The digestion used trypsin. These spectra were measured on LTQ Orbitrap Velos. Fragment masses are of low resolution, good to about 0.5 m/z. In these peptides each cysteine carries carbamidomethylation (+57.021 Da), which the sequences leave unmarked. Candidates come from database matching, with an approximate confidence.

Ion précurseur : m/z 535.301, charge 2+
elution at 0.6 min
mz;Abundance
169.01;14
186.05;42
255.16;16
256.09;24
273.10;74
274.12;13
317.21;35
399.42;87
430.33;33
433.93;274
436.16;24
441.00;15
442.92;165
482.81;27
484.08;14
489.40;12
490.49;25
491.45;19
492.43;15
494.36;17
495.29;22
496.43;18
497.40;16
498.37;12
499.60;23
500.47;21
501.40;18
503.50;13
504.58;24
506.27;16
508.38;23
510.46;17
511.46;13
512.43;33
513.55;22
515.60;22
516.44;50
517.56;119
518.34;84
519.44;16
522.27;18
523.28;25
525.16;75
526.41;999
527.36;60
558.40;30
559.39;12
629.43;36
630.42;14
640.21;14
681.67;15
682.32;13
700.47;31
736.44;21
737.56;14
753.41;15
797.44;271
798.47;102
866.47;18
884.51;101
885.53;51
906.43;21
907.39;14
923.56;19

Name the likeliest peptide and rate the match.
- ANSPAAQIGLK (almost certain)

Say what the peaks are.
526.41 [parent-H2O++], 433.93 [y9-H2O++], 797.44 [y8+], 442.92 [y9++], 798.47 [y8+ iso1], 884.51 [y9+], 399.42 [y8++], 273.10 [b3+], 885.53 [y9+ iso1], 186.05 [b2+], 629.43 [y6+], 317.21 [y3+], 430.33 [y4+], 700.47 [y7+], 558.40 [y5+], 256.09 [b3-NH3+], 495.29 [b6-NH3+], 906.43 [b10-NH3+], 736.44 [b8-NH3+], 907.39 [b10-NH3+ iso1], 630.42 [y6+ iso1], 559.39 [y5+ iso1]

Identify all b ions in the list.
b2 and b3.

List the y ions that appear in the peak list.
y3, y4, y5, y6, y7, y8 and y9.

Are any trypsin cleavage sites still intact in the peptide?
No missed sites.

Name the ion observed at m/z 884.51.
Identity of m/z 884.51: y9+ - the last 9 residues (SPAAQIGLK), charge 1+.